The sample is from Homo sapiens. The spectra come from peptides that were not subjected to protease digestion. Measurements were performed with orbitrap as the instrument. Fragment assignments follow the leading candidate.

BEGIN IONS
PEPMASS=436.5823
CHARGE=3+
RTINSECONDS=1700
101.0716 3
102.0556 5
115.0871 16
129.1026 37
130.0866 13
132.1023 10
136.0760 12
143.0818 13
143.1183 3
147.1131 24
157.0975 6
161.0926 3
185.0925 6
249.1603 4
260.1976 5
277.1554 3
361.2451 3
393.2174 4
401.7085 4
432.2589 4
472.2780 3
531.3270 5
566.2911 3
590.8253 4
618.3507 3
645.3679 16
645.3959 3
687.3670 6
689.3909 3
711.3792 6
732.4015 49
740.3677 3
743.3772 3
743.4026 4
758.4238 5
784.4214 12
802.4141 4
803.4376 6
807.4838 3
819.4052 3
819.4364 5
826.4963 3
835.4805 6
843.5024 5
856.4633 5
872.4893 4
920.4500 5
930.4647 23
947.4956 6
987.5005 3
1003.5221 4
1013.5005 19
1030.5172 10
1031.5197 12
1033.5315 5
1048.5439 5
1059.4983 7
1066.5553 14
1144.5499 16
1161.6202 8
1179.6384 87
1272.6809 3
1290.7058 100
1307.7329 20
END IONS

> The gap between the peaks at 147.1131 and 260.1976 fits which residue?
With a residue mass of 113.0841, leucine or isoleucine (L/I) matches the gap of 113.0845.

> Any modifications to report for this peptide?
Nope.

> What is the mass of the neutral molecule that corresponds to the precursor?
It is 1306.725 Da, since (m/z − 1.00728) × 3 gives that value.

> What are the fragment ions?
147.1131 (y1 +K), 260.1976 (y2 +L), 361.2451 (y3 +T), 618.3507 (y5 +EQ), 1066.5553 (y8 +REY), 1179.6384 (y9 +I), 819.4364 (b6), 947.4956 (b7 +Q), 1048.5439 (b8 +T), 1161.6202 (b9 +L), 129.1026 (y1-H2O), 130.0866 (y1-NH3), 472.2780 (y4-NH3), 802.4141 (b6-NH3), 401.7085 (b6-NH3 2+), 930.4647 (b7-NH3), 1031.5197 (b8-NH3), 1307.7329 (parent), 101.0716 (immonium Q), 102.0556 (immonium E), 136.0760 (immonium Y)

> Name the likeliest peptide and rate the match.
KIREYEQTLK, 0.99

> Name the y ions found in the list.
y1, y2, y3, y5, y8 and y9.